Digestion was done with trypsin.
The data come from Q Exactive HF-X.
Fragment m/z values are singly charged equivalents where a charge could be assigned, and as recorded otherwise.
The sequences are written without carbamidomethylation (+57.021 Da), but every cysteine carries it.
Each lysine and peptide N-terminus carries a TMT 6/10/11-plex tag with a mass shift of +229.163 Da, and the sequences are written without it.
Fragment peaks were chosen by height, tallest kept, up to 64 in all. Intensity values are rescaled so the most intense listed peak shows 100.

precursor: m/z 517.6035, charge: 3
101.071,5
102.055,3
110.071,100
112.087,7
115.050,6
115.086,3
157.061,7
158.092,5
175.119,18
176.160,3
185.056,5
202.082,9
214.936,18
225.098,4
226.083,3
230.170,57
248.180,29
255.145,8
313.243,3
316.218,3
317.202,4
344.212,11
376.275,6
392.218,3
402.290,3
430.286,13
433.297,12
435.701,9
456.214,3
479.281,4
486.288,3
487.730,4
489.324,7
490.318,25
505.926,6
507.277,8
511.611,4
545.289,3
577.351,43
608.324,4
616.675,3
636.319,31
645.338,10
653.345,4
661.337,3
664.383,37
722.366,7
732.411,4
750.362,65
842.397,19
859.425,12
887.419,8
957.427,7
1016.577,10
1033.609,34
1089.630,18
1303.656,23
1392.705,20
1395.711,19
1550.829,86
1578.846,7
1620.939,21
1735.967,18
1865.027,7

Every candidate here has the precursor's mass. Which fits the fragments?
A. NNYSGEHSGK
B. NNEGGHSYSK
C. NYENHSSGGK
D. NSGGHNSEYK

C, sequence NYENHSSGGK.

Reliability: 99%
Fragment assignments: 102.055 -> imm. E, 110.071 -> imm. H, 115.050 -> int(GG), 202.082 -> int(SGG), 225.098 -> int(HS), 230.170 -> cleaved tag, 316.218 -> a1, 344.212 -> b1, 376.275 -> y1, 392.218 -> y6-H2O(2+), 433.297 -> y2, 435.701 -> b5-NH3(2+), 479.281 -> a2, 487.730 -> b6(2+), 490.318 -> y3, 507.277 -> b2, 577.351 -> y4, 608.324 -> a3, 636.319 -> b3, 664.383 -> y5, 722.366 -> a4, 750.362 -> b4, 859.425 -> a5, 887.419 -> b5, 957.427 -> b6-NH3